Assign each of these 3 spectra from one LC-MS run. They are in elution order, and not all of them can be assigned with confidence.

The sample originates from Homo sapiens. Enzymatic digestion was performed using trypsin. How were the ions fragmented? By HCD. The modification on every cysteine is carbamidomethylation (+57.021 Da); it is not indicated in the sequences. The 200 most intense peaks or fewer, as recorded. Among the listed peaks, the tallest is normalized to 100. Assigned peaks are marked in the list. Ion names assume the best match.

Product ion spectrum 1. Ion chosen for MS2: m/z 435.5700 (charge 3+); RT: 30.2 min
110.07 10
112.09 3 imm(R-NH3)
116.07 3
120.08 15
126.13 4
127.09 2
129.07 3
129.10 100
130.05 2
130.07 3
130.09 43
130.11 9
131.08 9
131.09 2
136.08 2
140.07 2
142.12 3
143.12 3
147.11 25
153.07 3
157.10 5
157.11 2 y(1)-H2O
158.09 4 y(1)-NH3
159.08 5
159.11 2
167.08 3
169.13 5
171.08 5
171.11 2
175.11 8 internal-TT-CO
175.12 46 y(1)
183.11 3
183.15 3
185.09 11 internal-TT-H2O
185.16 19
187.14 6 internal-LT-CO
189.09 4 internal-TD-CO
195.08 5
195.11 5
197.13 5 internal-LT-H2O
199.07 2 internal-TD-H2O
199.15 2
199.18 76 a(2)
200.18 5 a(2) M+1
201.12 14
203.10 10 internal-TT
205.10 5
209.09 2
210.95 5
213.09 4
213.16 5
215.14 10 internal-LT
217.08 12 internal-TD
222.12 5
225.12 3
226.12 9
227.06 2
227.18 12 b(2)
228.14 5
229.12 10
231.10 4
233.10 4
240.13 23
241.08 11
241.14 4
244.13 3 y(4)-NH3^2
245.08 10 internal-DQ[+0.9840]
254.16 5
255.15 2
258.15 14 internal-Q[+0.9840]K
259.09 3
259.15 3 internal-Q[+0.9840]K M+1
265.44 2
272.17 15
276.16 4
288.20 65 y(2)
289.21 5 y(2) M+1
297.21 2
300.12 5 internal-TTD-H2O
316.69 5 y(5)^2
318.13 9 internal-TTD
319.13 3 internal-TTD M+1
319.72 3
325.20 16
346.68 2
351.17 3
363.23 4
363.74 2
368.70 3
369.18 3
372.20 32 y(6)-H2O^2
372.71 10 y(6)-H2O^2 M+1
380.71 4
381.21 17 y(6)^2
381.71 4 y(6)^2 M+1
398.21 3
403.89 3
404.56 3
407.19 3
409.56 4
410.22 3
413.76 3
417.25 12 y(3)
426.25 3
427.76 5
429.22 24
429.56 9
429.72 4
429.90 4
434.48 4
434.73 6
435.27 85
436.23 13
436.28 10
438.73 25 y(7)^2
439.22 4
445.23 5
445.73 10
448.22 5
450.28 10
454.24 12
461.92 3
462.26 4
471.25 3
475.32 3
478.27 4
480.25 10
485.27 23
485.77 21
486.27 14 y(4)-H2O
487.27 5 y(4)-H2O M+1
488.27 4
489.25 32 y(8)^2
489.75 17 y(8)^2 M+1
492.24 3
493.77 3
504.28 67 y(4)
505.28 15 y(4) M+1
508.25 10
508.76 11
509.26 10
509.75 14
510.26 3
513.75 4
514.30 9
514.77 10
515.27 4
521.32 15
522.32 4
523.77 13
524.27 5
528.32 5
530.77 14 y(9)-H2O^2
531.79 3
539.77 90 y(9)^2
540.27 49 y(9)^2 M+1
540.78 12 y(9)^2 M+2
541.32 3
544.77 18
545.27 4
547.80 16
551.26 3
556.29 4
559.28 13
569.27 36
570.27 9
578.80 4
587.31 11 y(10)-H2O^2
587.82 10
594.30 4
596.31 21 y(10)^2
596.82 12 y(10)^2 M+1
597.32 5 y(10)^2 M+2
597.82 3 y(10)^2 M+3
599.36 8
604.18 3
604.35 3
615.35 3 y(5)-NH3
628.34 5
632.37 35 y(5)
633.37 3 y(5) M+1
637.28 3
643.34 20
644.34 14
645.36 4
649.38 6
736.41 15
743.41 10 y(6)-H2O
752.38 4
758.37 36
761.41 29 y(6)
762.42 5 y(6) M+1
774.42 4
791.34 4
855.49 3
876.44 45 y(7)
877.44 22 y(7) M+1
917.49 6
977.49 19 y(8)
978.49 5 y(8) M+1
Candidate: LLTTDQ[+0.9840]KSEIR
Confidence: good
Molecular formula: C55H97N15O21; Taxon: Homo sapiens; Stretches of unproven order: none

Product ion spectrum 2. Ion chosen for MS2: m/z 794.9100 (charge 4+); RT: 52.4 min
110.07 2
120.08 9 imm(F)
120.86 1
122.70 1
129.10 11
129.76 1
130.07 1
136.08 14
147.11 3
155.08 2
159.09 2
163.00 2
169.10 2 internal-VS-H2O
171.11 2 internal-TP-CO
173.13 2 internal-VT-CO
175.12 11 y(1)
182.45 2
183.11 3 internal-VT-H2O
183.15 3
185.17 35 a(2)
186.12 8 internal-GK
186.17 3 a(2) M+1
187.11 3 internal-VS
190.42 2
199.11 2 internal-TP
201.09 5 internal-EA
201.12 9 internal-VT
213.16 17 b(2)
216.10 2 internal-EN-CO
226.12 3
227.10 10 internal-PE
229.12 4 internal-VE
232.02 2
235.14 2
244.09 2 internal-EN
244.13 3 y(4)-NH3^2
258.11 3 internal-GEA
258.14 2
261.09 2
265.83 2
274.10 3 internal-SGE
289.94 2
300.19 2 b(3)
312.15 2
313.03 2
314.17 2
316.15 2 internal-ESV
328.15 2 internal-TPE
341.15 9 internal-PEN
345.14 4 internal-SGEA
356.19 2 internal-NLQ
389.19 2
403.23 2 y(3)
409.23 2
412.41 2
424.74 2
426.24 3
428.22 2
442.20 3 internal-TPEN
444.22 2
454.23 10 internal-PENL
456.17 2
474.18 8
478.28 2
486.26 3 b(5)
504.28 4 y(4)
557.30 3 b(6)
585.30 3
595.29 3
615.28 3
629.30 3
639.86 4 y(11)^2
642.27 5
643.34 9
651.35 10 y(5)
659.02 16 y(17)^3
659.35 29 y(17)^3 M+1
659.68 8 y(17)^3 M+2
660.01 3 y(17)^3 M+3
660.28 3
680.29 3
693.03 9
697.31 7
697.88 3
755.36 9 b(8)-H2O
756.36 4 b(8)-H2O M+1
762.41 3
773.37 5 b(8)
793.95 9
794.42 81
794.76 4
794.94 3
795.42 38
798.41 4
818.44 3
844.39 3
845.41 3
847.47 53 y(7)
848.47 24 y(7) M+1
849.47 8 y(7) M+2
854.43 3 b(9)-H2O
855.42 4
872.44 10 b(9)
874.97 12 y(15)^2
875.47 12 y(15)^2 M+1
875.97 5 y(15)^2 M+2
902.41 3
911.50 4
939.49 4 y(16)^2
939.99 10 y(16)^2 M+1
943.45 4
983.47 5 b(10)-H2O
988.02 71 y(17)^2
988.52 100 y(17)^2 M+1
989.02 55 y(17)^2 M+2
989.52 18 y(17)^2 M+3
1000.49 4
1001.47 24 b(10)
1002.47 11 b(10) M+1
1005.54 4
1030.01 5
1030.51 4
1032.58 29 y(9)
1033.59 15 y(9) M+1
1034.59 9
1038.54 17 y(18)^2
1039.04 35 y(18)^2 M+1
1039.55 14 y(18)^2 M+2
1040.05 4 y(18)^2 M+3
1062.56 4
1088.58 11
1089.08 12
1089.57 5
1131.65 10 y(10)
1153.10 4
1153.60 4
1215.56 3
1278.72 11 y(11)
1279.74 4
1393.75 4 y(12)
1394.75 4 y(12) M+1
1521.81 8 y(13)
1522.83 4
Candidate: IVSGEAESVEVTPENLQDFVGKPVFTVER isolated at M+1
Confidence: fair
Alternative assignments: IVSGEAESVEVTPEN[+0.9840]LQDFVGKPVFTVER (speculative); IVSGEAESVEVTPENLQ[+0.9840]DFVGKPVFTVER (speculative)
Taxon: Homo sapiens

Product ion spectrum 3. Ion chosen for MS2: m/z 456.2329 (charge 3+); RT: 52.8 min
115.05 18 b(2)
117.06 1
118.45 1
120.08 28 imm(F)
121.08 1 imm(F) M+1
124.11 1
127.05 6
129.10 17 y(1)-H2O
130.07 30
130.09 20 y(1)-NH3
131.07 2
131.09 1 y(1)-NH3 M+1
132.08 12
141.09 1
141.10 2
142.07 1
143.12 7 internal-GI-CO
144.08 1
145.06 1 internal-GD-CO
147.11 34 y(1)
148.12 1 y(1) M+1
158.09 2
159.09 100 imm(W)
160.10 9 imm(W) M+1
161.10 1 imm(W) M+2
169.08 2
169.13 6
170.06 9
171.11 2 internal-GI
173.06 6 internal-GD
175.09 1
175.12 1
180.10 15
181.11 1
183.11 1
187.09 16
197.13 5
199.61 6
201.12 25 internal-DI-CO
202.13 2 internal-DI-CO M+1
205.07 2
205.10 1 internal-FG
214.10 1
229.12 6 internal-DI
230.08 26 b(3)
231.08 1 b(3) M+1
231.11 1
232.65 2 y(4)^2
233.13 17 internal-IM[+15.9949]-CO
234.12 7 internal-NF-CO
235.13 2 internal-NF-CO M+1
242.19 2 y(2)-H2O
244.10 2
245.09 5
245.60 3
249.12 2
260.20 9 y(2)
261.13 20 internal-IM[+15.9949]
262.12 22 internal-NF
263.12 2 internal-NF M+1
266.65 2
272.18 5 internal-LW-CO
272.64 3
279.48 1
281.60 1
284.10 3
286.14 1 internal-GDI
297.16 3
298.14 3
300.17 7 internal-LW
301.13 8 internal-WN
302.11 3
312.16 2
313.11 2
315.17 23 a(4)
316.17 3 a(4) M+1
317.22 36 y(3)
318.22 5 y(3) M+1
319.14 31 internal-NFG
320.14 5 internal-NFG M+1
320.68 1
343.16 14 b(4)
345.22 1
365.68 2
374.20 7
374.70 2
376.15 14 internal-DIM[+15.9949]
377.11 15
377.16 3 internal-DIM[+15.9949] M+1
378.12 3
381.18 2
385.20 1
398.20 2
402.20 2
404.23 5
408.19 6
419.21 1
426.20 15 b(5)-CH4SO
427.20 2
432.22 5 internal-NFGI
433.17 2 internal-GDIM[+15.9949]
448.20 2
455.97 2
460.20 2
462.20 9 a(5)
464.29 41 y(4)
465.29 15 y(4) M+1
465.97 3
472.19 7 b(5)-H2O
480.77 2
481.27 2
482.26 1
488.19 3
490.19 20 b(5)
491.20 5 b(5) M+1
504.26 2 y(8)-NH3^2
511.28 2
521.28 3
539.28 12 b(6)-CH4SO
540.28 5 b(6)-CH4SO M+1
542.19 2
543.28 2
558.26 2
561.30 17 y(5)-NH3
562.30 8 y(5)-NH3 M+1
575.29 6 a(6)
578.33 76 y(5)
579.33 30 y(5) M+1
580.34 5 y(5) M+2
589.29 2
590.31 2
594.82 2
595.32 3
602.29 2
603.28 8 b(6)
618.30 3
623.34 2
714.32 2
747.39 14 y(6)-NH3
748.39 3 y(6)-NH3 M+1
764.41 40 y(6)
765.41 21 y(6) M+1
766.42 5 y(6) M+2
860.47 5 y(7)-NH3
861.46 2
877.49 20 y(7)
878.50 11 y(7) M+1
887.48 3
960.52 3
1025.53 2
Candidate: GGDIM[+15.9949]LWNFGIK
Confidence: firm
Molecular formula: C63H95N15O17S; Taxon: Homo sapiens; Stretches of unproven order: none